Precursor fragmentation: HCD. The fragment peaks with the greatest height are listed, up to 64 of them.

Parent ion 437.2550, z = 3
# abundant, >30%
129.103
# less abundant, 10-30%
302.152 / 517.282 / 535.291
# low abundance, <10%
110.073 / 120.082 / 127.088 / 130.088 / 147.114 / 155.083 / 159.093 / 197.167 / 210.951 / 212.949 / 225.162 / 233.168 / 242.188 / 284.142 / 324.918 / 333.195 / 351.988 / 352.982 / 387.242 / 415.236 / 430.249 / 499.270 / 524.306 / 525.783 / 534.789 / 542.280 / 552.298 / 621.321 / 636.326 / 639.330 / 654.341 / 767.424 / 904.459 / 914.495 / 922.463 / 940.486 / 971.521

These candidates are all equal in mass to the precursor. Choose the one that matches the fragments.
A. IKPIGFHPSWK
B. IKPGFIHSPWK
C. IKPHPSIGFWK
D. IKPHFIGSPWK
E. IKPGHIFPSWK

The peptide is IKPGFIHSPWK (B).

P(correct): 99%
Assignments:
- imm. H, 110.073
- imm. F, 120.082
- y1-H2O, 129.103
- y1-NH3, 130.088
- y1, 147.114
- imm. W, 159.093
- b2-NH3, 225.162
- b2, 242.188
- int. PGF, 302.152
- y2, 333.195
- int. PGFI, 415.236
- y3, 430.249
- y4-H2O, 499.270
- y4, 517.282
- y9-H2O 2+, 525.783
- y9 2+, 534.789
- y9 2+ isotope, 535.291
- int. PGFIH, 552.298
- y5-H2O, 636.326
- int. PGFIHS, 639.330
- y5, 654.341
- y6, 767.424
- y7, 914.495
- y8, 971.521